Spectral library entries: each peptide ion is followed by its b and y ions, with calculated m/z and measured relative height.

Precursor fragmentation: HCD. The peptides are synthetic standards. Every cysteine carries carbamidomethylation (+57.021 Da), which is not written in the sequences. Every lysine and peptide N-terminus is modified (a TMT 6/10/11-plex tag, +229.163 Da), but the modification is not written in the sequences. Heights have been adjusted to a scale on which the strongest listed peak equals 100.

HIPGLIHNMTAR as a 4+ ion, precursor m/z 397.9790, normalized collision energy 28
* 175.119(4) <y1>
* 184.118(8) <b1++>
* 240.660(1) <b2++>
* 246.156(3) <y2>
* 317.697(2) <b4++>
* 347.204(11) <y3>
* 365.177(17) <y6++>
* 367.229(100) <b1>
* 370.534(29) <y10+++>
* 374.239(2) <b5++>
* 421.719(6) <y7++>
* 478.244(12) <y4>
* 480.313(22) <b2>
* 506.771(19) <y9++>
* 555.298(35) <y10++>
* 592.287(21) <y5>
* 729.346(26) <y6>
* 747.471(2) <b5>
* 842.430(7) <y7>
* 860.556(1) <b6>
* 1012.536(2) <y9>

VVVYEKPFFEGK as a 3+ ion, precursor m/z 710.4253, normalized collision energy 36
* 329.239(64) <b1>
* 376.276(11) <y1>
* 428.307(51) <b2>
* 433.297(46) <y2>
* 527.375(37) <b3>
* 562.340(27) <y3>
* 588.873(80) <b6++>
* 637.400(3) <b7++>
* 655.897(34) <y7++>
* 690.439(19) <b4>
* 709.408(34) <y4>
* 710.934(23) <b8++>
* 720.419(16) <y8++>
* 784.468(17) <b9++>
* 801.950(48) <y9++>
* 819.481(28) <b5>
* 848.989(21) <b10++>
* 851.484(38) <y10++>
* 856.477(12) <y5>
* 877.500(3) <b11++>
* 901.019(66) <y11++>
* 953.529(100) <y6>
* 1176.739(4) <b6>
* 1602.893(4) <y9>

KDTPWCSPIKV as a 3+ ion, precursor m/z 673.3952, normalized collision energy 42
* 118.086(2) <y1>
* 294.218(5) <b1++>
* 294.718(1) <y3++>
* 343.244(3) <y4++>
* 351.731(100) <b2++>
* 402.255(19) <b3++>
* 450.781(6) <b4++>
* 475.344(39) <y2>
* 543.821(11) <b5++>
* 587.428(8) <b1>
* 588.428(13) <y3>
* 623.836(6) <b6++>
* 667.352(4) <b7++>
* 685.481(34) <y4>
* 702.455(20) <b2>
* 772.513(15) <y5>
* 803.503(6) <b3>
* 932.544(9) <y6>
* 1086.635(2) <b5>
* 1118.623(2) <y7>
* 1215.676(3) <y8>
* 1246.665(1) <b6>
* 1316.723(2) <y9>

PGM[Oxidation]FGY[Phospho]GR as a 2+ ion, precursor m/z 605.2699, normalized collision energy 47
* 175.119(100) <y1>
* 232.140(32) <y2>
* 327.223(2) <b1>
* 384.244(60) <b2>
* 475.170(11) <y3>
* 531.280(16) <b3>
* 532.192(29) <y4>
* 679.260(43) <y5>
* 735.370(3) <b5>

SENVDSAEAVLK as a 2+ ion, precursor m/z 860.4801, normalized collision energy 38
* 317.202(31) <b1>
* 376.276(100) <y1>
* 446.245(39) <b2>
* 489.360(65) <y2>
* 560.288(47) <b3>
* 588.428(21) <y3>
* 659.356(16) <b4>
* 659.465(23) <y4>
* 774.383(53) <b5>
* 788.508(10) <y5>
* 859.545(7) <y6>
* 932.452(15) <b7>
* 946.577(21) <y7>
* 1061.495(23) <b8>
* 1132.532(26) <b9>
* 1160.672(3) <y9>
* 1231.600(16) <b10>
* 1274.715(3) <y10>
* 1344.684(5) <b11>
* 1403.758(2) <y11>

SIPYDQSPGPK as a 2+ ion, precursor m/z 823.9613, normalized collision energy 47
* 317.202(100) <b1>
* 376.276(9) <y1>
* 430.286(24) <b2>
* 473.328(23) <y2>
* 527.339(1) <b3>
* 530.350(12) <y3>
* 627.403(28) <y4>
* 690.402(1) <b4>
* 714.435(4) <y5>
* 805.429(6) <b5>
* 933.488(1) <b6>

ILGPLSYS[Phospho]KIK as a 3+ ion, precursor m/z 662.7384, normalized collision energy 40
* 343.254(100) <b1>
* 376.276(59) <y1>
* 423.812(33) <y3++>
* 456.338(47) <b2>
* 489.360(16) <y2>
* 513.360(45) <b3>
* 723.497(11) <b5>
* 810.529(10) <b6>

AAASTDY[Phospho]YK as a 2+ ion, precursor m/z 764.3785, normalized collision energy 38
* 301.207(74) <b1>
* 372.244(85) <b2>
* 376.276(93) <y1>
* 443.282(65) <b3>
* 530.314(18) <b4>
* 539.339(29) <y2>
* 631.361(8) <b5>
* 746.388(100) <b6>
* 782.369(46) <y3>
* 897.396(14) <y4>
* 989.418(18) <b7>
* 998.443(11) <y5>
* 1085.475(33) <y6>
* 1156.512(16) <y7>
* 1227.550(17) <y8>

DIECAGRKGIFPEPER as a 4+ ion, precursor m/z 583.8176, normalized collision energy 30
* 175.119(45) <y1>
* 314.158(7) <y5++>
* 345.197(8) <b1>
* 387.693(3) <y6++>
* 401.214(44) <y3>
* 463.596(4) <b8+++>
* 482.603(3) <b9+++>
* 516.261(4) <b7++>
* 520.297(6) <b10+++>
* 569.320(33) <b11+++>
* 582.649(29) <y13+++>
* 587.324(16) <b3>
* 601.671(5) <b12+++>
* 627.310(17) <y5>
* 644.685(100) <b13+++>
* 651.374(5) <y9++>
* 663.358(14) <y15+++>
* 677.036(3) <b14+++>
* 720.050(62) <b15+++>
* 774.378(6) <y6>
* 853.477(3) <b11++>

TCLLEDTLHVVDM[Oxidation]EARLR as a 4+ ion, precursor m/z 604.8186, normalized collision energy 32
* 175.119(3) <y1>
* 258.174(5) <y4++>
* 396.213(4) <y6++>
* 414.552(7) <y10+++>
* 452.247(1) <y11+++>
* 485.929(3) <y12+++>
* 491.249(6) <b2>
* 503.261(4) <y8++>
* 524.272(2) <y13+++>
* 552.795(6) <y9++>
* 567.286(1) <y14+++>
* 604.333(100) <b3>
* 621.325(12) <y10++>
* 656.842(3) <b9++>
* 677.867(3) <y11++>
* 706.376(2) <b10++>
* 717.417(6) <b4>
* 728.390(3) <y12++>
* 785.904(5) <y13++>
* 813.424(3) <b12++>
* 846.459(3) <b5>
* 850.425(6) <y14++>
* 906.967(2) <y15++>
* 961.486(5) <b6>
* 1062.534(4) <b7>
* 1175.618(3) <b8>